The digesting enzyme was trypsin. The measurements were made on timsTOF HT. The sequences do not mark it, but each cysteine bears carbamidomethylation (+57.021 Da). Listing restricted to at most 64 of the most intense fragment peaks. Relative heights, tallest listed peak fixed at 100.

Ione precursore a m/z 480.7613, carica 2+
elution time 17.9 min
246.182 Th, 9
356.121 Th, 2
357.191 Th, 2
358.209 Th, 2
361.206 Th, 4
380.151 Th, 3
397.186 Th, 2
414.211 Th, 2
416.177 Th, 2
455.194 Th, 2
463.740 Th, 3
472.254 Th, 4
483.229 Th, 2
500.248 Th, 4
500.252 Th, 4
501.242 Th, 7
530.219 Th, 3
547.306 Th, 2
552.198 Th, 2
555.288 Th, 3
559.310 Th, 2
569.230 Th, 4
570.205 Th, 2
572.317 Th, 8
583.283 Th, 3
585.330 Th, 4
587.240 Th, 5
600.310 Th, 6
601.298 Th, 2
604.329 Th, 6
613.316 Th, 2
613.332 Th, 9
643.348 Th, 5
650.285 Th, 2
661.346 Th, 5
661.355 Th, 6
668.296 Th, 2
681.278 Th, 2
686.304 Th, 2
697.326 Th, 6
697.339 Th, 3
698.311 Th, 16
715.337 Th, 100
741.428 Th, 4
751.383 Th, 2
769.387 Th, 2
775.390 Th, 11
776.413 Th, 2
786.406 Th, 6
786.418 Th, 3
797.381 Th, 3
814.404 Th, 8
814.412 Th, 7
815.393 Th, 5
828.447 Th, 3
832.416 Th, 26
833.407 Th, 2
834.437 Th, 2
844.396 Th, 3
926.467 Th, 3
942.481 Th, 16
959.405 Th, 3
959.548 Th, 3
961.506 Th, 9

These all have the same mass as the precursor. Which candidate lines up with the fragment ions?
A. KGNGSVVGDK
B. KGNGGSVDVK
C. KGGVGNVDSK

Pick B, KGNGGSVDVK. Compare the matched b and y ions: 6 for A, 13 for B and 3 for C.

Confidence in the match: firm
Matched peaks: y2 246.182; b4 357.191; y3 361.206; b5-NH3 397.186; b5 414.211; b6-H2O 483.229; b6 501.242; y5 547.306; a7 572.317; b7-NH3 583.283; b7 600.310; y6 604.329; y7-H2O 643.348; y7 661.355; b8-H2O 697.326; b8-NH3 698.311; b8 715.337; y8 775.390; a9 786.406; b9-NH3 797.381; b9 814.404; y9-NH3 815.393; y9 832.416